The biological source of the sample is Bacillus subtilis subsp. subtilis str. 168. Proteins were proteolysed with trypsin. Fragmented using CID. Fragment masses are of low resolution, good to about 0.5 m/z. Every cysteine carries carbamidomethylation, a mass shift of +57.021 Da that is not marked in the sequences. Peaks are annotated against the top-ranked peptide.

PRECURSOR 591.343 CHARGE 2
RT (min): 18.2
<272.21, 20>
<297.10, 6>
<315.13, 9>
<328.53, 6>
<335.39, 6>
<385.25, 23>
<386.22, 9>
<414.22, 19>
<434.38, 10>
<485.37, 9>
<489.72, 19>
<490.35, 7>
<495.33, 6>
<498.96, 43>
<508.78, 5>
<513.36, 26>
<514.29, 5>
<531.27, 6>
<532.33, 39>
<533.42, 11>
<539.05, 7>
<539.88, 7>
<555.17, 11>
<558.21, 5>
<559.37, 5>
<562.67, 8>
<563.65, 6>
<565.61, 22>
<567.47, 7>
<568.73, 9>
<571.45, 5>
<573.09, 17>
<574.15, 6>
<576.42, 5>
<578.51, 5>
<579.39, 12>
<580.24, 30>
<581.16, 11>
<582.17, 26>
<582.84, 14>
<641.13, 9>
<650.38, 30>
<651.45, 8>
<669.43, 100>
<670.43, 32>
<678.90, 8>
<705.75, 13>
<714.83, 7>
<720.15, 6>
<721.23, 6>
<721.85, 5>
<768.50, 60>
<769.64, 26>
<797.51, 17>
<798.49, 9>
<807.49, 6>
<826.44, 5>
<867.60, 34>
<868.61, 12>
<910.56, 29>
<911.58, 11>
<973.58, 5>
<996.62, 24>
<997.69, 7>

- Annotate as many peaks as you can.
  669.43,y5+
768.50,y6+
498.96,y8++
532.33,y4+
867.60,y7+
670.43,y5+ isotope
650.38,b6+
910.56,b8+
769.64,y6+ isotope
513.36,b5+
996.62,y8+
385.25,y3+
272.21,y2+
414.22,b4+
797.51,b7+
868.61,y7+ isotope
911.58,b8+ isotope
533.42,y4+ isotope
434.38,y7++
485.37,a5+
798.49,b7+ isotope
315.13,b3+
651.45,b6+ isotope
997.69,y8+ isotope
495.33,b5-H2O+
335.39,y5++
297.10,b3-H2O+

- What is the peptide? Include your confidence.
  GKEVVHFIPR
P(correct): 99%
Close rivals: none close

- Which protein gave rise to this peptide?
  Bacilliredoxin BrxA (brxA, P54170), residues 112 to 121.

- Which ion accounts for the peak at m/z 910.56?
  The annotation at m/z 910.56 is b8+, which stands for the first 8 residues (GKEVVHFI), charge 1+.

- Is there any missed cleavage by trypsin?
  No cut occurred after K2, so the count is 1.

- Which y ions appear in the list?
  y2, y3, y4, y5, y6, y7 and y8.